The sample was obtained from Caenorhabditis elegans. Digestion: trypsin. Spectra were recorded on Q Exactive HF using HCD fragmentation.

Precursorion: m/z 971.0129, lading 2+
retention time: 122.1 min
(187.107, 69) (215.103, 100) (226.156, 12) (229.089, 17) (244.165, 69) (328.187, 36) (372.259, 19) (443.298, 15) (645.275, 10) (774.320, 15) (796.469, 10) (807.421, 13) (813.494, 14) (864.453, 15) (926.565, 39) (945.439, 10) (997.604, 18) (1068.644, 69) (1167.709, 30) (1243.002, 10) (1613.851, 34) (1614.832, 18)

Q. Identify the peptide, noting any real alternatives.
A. DVISDDEVAAIQELAKPK - very high, 99%

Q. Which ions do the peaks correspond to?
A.
215.103 b2
187.107 a2
1068.644 y10
244.165 y2
926.565 y8
328.187 b3
1613.851 y15
1167.709 y11
372.259 y3
997.604 y9
774.320 b7
443.298 y4
813.494 y7
807.421 y15^2+
226.156 y2-18
645.275 b6
796.469 y7-17